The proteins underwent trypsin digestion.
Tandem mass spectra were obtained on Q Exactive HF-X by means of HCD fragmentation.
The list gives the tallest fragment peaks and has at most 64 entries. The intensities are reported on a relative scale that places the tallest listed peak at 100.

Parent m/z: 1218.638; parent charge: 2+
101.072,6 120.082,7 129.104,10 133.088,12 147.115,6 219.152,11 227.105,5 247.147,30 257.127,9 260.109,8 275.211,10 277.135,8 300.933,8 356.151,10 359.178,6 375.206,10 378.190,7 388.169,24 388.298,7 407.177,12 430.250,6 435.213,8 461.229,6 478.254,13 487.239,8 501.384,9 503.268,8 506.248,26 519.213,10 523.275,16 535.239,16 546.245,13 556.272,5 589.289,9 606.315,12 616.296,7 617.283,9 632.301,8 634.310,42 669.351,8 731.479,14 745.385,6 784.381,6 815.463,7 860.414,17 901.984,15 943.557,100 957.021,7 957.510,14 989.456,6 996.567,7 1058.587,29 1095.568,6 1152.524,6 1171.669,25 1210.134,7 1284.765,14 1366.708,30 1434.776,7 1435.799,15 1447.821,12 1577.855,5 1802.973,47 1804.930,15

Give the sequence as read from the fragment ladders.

The precursor appears at m/z 1218.638 with charge 2+; its neutral mass is 2435.261 Da.

Start at 19.018 (water plus a proton) and follow the y series from the C-terminus:
y1 147.115: +128.097 = K
y2 275.211: +128.096 = K
y3 388.298: +113.087 = L/I
y4 501.384: +113.086 = L/I
y6 731.479: +230.095 = a mass that would fit E + T, or M + V
y8 943.557: +212.078 = a mass that would fit D + P
y9 1058.587: +115.030 = D
y10 1171.669: +113.082 = L/I
y11 1284.765: +113.096 = L/I
y12 1447.821: +163.056 = Y
y? 1802.973: +355.152 = an unresolved gap
Last y ion to MH+: 633.30 = an unresolved gap

Reading from the N-terminal end, the b series starts at a proton (1.007):
b2 247.147: +246.140 = a mass that would fit F + V
b3 378.190: +131.043 = M
b4 435.213: +57.023 = G
b5 506.248: +71.035 = A
b6 634.310: +128.062 = Q
b8 860.414: +226.104 = a mass that would fit E + P
b9 989.456: +129.042 = E
b10 1152.524: +163.068 = Y

What the steps support is (246.140 Da)MGAQ(226.104 Da)EYLLD(212.078 Da)(230.095 Da)LLKK; they leave the rest open. L stands for leucine or isoleucine, which have the same mass.

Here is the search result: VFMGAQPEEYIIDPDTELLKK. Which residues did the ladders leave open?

- VF: calculated 246.137, observed 246.140
- PE: calculated 226.095, observed 226.104
- PD: calculated 212.080, observed 212.078
- TE: calculated 230.090, observed 230.095
Its calculated mass is 2435.229 Da, and the precursor gives 2435.261.

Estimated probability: 99%
Peak labels:
| m/z | ion |
|---|---|
| 147.12 | y1+ +K |
| 275.21 | y2+ +K |
| 388.30 | y3+ +L |
| 501.38 | y4+ +L |
| 731.48 | y6+ +TE |
| 943.56 | y8+ +PD |
| 1058.59 | y9+ +D |
| 1171.67 | y10+ +I |
| 1284.77 | y11+ +I |
| 1447.82 | y12+ +Y |
| 1802.97 | y15+ +PEE |
| 901.98 | y15++ |
| 1095.57 | y19++ |
| 247.15 | b2+ +VF |
| 378.19 | b3+ +M |
| 435.21 | b4+ +G |
| 506.25 | b5+ +A |
| 634.31 | b6+ +Q |
| 860.41 | b8+ +PE |
| 989.46 | b9+ +E |
| 1152.52 | b10+ +Y |
| 129.10 | y1-H2O+ |
| 957.02 | y16-H2O++ |
| 957.51 | y16-NH3++ |
| 616.30 | b6-H2O+ |
| 617.28 | b6-NH3+ |
| 219.15 | a2+ |
| 478.25 | a5+ |
| 606.32 | a6+ |
| 1210.13 | precursor-NH3++ |
| 227.11 | internal PE |
| 257.13 | internal GAQ |
| 260.11 | internal MGA |
| 356.15 | internal PEE |
| 388.17 | internal MGAQ |
| 519.21 | internal PEEY |
| 556.27 | internal PDTEL |
| 632.30 | internal PEEYI |
| 669.35 | internal PDTELL |
| 745.39 | internal PEEYII |
| 101.07 | imm Q |
| 120.08 | imm F |